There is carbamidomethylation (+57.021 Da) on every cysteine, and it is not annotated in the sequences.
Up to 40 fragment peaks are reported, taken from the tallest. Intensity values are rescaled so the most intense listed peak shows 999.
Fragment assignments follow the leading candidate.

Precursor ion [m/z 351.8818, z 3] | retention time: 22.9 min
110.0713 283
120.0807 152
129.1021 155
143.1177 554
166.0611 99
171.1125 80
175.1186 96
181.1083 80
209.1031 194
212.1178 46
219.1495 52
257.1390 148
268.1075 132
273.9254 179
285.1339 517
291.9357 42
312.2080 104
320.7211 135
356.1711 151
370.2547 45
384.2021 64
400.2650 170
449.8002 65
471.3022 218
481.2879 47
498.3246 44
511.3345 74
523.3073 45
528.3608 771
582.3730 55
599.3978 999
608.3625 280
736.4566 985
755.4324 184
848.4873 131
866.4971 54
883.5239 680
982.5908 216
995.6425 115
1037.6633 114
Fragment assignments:
- 528.3608: y4
- 599.3978: y5 +A
- 736.4566: y6 +H
- 883.5239: y7 +F
- 982.5908: y8 +V
- 171.1125: b2 +AV
- 129.1021: y1-H2O
- 511.3345: y4-NH3
- 582.3730: y5-NH3
- 866.4971: y7-NH3
- 143.1177: a2
- 181.1083: internal HA-CO
- 209.1031: internal HA
- 257.1390: internal FH-CO
- 285.1339: internal FH
- 356.1711: internal FHA
- 384.2021: internal VFH
- 110.0713: immonium H
- 120.0807: immonium F
Top candidate: AVFHAPKRK, probability 0.99
Chemical formula: C49H80N16O10 | Error: -0.7 ppm | Matched intensity: 73% | Backbone bonds with an ion: 5 of 8 | From protein: tRNA-splicing endonuclease subunit Sen2 (TSEN2, Q8NCE0) | Location: 4-12 | Organism: Homo sapiens

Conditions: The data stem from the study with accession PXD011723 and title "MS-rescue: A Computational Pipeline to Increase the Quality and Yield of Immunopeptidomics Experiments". The sample material stems from Homo sapiens. Protease: none. The spectra were recorded on Orbitrap Fusion Lumos.